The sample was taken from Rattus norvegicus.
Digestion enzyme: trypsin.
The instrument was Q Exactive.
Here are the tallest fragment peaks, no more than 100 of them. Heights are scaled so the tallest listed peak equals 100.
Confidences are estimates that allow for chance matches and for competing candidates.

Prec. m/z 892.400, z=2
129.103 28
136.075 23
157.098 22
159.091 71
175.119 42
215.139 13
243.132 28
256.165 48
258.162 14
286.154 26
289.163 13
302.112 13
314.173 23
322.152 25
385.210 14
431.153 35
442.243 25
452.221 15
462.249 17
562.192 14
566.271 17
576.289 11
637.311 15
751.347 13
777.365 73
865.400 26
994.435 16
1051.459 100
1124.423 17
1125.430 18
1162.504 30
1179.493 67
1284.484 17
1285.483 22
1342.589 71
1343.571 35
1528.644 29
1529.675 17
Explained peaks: 175.119 [y1], 289.163 [y2], 452.221 [y3], 566.271 [y4], 637.311 [y5], 751.347 [y6], 865.400 [y7], 994.435 [y8], 1051.459 [y9], 1179.493 [y10], 1342.589 [y11], 1528.644 [y12], 157.098 [b2], 256.165 [b3], 442.243 [b4], 1162.504 [y10-NH3], 129.103 [a2], 258.162 [int. VW-CO], 286.154 [int. VW], 136.075 [Y immonium], 159.091 [W immonium]
Proposed sequence: GVVWYQGENNANYNR (confidence 99%)
Modified residues: none
Share of listed intensity explained: 64%
Protein: Sialate O-acetylesterase (Siae, P82450)
Organism: Rattus norvegicus
Stretches of unproven order: G1-V2